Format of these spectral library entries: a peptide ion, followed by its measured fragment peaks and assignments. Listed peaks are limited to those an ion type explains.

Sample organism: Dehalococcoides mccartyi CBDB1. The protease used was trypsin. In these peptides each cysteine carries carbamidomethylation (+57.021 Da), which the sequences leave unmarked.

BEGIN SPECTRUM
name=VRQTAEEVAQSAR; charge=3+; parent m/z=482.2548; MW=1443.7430
#peak_mz	RA	ion
173.092	4	internal TA
175.119	9	y1+
200.103	4	internal AQ
201.087	2	internal AE
222.122	4	y4-H2O++
231.127	3	y4++
241.082	4	internal EE-H2O
246.156	4	y2+
258.132	3	y5-NH3++
259.093	5	internal EE
266.646	5	y5++
269.659	3	b5-H2O++
278.664	2	b5++
287.135	7	internal AQS
316.180	2	y6++
333.188	27	y3+
343.185	6	b6++
398.701	4	b7-H2O++
407.707	12	b7++
443.239	6	y4-H2O+
444.219	7	y4-NH3+
457.241	3	b8++
461.246	47	y4+
485.284	9	b4+
514.274	4	y5-H2O+
515.255	6	y5-NH3+
528.325	5	a5+
532.285	100	y5+
556.321	23	b5+
631.353	29	y6+
657.367	3	a6+
685.364	33	b6+
742.385	4	y7-H2O+
760.396	16	y7+
786.411	6	a7+
796.393	3	b7-H2O+
814.407	91	b7+
885.481	4	a8+
889.437	7	y8+
913.475	17	b8+
984.512	5	b9+
END SPECTRUM
Assignment confidence: 99%

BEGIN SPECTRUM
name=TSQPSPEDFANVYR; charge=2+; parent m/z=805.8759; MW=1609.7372
#peak_mz	RA	ion
175.118	7	y1+
299.134	8	b3-H2O+
338.181	6	y2+
483.220	4	b5-H2O+
501.230	5	b5+
546.756	5	y9-H2O++
555.766	36	y9++
622.328	7	y5+
647.809	36	y11++
702.827	15	y12-H2O++
769.401	14	y6+
884.421	7	y7+
1110.525	46	y9+
1197.545	12	y10+
1276.600	6	y11-H2O+
1294.607	100	y11+
END SPECTRUM
Assignment confidence: 99%